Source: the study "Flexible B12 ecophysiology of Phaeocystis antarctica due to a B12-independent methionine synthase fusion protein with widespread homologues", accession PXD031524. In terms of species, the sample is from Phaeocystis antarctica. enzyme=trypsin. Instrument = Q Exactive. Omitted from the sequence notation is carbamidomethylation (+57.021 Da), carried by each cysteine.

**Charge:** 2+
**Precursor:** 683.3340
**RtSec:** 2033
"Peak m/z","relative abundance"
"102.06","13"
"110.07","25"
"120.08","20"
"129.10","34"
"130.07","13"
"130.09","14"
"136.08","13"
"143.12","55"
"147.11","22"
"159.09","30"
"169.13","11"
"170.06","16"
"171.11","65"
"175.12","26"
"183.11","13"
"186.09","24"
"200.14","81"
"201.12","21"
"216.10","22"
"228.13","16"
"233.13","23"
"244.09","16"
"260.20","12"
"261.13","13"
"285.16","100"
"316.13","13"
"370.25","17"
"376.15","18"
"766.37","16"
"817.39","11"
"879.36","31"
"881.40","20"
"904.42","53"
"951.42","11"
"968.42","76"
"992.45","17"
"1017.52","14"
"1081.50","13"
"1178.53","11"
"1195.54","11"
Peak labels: y(1) +K (147.11) | y(2) +L (260.20) | y(6) (766.37) | y(7) +D (881.40) | y(8) +S (968.42) | b(2) +VA (171.11) | b(3) +N (285.16) | y(1)-H2O (129.10) | y(1)-NH3 (130.09) | y(8)-CH4SO (904.42) | y(10)-NH3 (1178.53) | a(2) (143.12) | IS-H2O internal (183.11) | AN internal (186.09) | NI-CO internal (200.14) | IS internal (201.12) | NI internal (228.13) | imm E (102.06)
Suggested sequence: VANISDTM(ox)EELK, probability 99%
Mods: oxidation on M8
Formula: C56H96N14O23S
Theoretical neutral mass: 1364.6493 Da
Mass error: +3.0 ppm
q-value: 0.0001
Species: Phaeocystis antarctica